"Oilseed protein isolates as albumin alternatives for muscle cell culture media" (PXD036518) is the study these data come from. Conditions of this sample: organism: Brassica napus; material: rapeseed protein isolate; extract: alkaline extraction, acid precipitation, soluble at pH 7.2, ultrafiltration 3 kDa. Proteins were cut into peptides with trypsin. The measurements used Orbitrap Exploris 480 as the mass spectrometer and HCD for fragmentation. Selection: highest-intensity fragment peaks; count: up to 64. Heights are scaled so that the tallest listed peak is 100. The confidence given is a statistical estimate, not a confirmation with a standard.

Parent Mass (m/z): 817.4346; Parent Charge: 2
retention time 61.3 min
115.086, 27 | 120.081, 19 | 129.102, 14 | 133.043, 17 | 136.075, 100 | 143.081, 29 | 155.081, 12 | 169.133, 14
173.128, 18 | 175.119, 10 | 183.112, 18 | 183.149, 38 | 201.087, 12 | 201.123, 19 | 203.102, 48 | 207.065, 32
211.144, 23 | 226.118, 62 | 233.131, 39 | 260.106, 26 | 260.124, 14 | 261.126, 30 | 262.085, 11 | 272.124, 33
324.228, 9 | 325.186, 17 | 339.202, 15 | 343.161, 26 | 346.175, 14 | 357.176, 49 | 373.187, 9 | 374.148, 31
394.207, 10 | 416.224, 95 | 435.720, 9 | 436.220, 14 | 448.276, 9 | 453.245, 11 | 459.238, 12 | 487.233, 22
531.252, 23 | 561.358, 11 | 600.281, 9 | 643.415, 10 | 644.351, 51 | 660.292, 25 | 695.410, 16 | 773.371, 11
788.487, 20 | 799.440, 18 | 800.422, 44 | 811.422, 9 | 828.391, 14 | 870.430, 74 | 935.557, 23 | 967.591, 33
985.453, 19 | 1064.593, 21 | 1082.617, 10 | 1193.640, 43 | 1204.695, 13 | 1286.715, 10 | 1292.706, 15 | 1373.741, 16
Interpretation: M(ox)LSGFDPQVLAQALK (0.65)
Precursor neutral mass: 1632.855 Da
Peak labels:
ion	m/z
y6	643.415
y9	967.591
y10	1082.617
y12	1286.715
y13	1373.741
b2	261.126
y1-18	129.102
b8-64	828.391
a2	233.131
Imm-F	120.081